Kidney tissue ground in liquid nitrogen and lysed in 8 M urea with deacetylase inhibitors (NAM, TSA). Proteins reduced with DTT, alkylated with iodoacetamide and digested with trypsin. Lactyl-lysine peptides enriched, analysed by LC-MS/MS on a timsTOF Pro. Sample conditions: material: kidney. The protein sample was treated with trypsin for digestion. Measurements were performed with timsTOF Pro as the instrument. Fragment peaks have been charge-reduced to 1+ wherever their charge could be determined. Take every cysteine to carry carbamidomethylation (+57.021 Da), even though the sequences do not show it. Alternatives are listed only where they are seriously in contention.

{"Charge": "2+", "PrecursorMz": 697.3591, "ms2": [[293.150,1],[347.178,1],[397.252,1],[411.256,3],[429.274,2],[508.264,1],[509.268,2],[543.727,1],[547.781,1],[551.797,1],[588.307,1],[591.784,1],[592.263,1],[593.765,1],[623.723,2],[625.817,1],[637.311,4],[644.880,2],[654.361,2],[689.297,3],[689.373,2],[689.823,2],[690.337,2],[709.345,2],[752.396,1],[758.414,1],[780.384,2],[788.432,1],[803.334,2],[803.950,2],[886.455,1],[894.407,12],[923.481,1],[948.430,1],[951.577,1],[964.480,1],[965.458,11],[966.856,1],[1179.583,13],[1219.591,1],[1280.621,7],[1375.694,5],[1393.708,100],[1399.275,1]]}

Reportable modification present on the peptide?
Yep: hydroxyisobutyrylation on K3.

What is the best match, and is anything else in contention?
ITK(+86.04)ADAAEFWR
Certainty: fairly confident

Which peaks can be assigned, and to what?
508.264 = y3, 637.311 = y4, 894.407 = y7, 965.458 = y8, 1179.583 = y9, 1280.621 = y10, 429.274 = b3, 886.455 = b8, 1219.591 = b10, 690.337 = y5-H2O, 948.430 = y8-NH3, 411.256 = b3-H2O, 1393.708 = p

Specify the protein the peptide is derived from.
E3 ubiquitin-protein ligase CBL-B (Cblb, Q3TTA7), residues 173 to 183 (shared; other genes: 1).

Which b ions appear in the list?
b3, b8 and b10.